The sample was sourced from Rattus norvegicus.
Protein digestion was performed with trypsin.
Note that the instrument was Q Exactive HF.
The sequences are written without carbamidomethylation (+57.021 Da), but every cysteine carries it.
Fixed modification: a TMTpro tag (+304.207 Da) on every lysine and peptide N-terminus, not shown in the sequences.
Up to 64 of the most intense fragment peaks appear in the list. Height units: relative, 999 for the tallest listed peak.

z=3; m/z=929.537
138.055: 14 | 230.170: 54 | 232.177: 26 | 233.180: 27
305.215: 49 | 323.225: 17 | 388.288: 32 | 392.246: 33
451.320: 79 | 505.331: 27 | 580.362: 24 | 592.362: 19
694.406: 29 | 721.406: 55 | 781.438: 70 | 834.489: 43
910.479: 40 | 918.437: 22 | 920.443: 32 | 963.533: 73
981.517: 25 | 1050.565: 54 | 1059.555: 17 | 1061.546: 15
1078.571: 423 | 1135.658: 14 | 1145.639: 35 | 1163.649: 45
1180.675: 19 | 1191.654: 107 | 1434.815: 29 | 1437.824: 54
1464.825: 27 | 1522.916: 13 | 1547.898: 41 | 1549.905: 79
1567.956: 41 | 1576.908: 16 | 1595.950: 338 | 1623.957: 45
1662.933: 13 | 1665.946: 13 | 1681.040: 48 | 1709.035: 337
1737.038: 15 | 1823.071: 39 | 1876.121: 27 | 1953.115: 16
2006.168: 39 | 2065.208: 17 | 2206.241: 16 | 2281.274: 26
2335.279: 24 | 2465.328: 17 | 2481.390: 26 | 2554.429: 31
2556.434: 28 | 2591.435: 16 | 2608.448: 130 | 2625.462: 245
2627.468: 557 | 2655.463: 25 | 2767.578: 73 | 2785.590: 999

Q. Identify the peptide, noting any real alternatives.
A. SLSELESLKLPAESNEK - 0.99

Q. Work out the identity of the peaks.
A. 305.215 [intact tag], 392.246 [b1], 451.320 [y1], 505.331 [b2], 580.362 [y2], 592.362 [b3], 694.406 [y3], 721.406 [b4], 781.438 [y4], 834.489 [b5], 910.479 [y5], 963.533 [b6], 981.517 [y6], 1050.565 [b7], 1061.546 [y7-NH3], 1078.571 [y7], 1135.658 [a8], 1145.639 [b8-H2O], 1163.649 [b8], 1191.654 [y8], 1567.956 [a9], 1595.950 [b9], 1623.957 [y9], 1681.040 [a10], 1709.035 [b10], 1737.038 [y10], 1953.115 [y12], 2006.168 [b13]

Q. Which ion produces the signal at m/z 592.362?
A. Identity of m/z 592.362: b3 - the first 3 residues (SLS), charge 1+.

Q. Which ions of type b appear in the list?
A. b1, b2, b3, b4, b5, b6, b7, b8, b9, b10 and b13.

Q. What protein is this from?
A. Oxysterol-binding protein (Osbp, D4A9D8), residues 236 to 252.